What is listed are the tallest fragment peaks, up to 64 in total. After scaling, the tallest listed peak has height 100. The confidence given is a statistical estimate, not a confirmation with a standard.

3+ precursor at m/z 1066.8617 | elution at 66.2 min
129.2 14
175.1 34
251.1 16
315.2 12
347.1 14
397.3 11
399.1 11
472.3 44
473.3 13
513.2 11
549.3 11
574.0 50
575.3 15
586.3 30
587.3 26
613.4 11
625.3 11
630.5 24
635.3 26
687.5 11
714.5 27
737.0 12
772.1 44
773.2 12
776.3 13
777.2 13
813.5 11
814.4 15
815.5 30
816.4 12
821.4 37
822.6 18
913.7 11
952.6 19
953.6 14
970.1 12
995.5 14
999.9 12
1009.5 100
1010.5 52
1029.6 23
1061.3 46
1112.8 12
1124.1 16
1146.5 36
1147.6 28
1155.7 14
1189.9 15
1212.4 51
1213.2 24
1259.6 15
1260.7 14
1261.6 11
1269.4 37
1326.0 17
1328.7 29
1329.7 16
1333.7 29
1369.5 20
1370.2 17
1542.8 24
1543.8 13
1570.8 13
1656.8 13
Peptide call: SGSTESLNPRPQTTISPADLHGMWYPTVR - 99%
Molecular formula: C139H216N40O45S
Precursor error: +2.1 ppm
Share of listed intensity explained: 62%
Source protein: Conserved oligomeric Golgi complex subunit 3 (COG3, Q96JB2)
Position in protein: 531-559
Taxon: Homo sapiens
Stretches of unproven order: S1-E5, P9-R10, P11-I15, P17-D19, P26-V28
What each peak is:
y8 1009.5
y8 isotope 1010.5
y21++ 1212.4
y9++ 574.0
y13++ 772.1
y4 472.3
y6 821.4
y22++ 1269.4
y9 1146.5
y1 175.1
y14++ 815.5
y9 isotope 1147.6
y5 635.3
y13 1542.8
y10++ 630.5
b10 1029.6
y24++ 1369.5
y7 952.6
y6 isotope 822.6
y23++ 1326.0
b22++ 1124.1
y10 1259.6
b23++ 1189.9
y7 isotope 953.6
y10 isotope 1260.7
b16 1656.8
y13 isotope 1543.8
y4 isotope 473.3
b8 or y20+++ 776.3
b4-H2O 315.2
b6 549.3

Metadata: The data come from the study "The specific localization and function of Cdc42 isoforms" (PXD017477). Sample species: Homo sapiens. The study asks whether the two splice isoforms of CDC42, the ubiquitous (CDC42u) and the brain isoform (CDC42b), bind different partners. GFP-tagged constitutively active forms of each isoform, and a GFP-only control, were expressed in HEK cells and pulled down with GFP-Trap beads. Co-precipitated proteins were identified by LC-MS/MS with 4 replicates per condition. Proteins were digested with trypsin. Fragment spectra were generated by HCD and measured on Orbitrap Fusion. Fragments were measured at unit resolution, so match them within 0.5 m/z.